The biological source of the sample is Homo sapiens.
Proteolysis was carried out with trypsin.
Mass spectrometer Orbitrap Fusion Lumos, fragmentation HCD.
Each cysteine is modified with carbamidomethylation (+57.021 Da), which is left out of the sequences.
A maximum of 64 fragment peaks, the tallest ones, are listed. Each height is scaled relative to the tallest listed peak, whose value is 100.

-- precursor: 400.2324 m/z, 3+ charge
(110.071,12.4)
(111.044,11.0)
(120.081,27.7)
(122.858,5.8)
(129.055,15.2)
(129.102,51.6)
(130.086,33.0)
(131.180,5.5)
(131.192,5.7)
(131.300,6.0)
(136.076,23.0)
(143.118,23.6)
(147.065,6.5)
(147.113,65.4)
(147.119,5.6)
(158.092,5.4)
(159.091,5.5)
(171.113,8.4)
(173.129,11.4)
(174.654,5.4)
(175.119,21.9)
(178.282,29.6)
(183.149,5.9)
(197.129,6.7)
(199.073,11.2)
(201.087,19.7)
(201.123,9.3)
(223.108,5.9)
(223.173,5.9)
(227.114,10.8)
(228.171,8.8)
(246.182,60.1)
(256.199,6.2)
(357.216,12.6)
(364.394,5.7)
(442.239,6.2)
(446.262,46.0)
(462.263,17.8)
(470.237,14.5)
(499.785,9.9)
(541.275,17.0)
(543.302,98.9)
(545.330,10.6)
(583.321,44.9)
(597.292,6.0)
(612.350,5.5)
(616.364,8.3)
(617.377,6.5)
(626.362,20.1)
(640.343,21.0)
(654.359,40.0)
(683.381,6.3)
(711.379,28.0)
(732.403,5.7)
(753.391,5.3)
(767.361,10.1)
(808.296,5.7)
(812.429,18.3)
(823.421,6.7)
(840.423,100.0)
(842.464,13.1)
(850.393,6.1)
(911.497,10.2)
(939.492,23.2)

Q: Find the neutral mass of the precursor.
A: 1197.675 Da, calculated as (m/z − 1.00728) × 3.

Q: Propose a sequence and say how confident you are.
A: LSRPEAVAEVK [very high, 99%]

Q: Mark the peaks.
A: y1+ (147.113) | y2+ (246.182) | y4+ (446.262) | y5+ (545.330) | y6+ (616.364) | y8+ (842.464) | y9++ (499.785) | y10++ (543.302) | b2+ (201.123) | b5+ (583.321) | b6+ (654.359) | y1-H2O+ (129.102) | y1-NH3+ (130.086) | y2-H2O+ (228.171) | y3-H2O+ (357.216) | a2+ (173.129) | a6+ (626.362) | int. SRPE (470.237) | int. PEAVAE (597.292)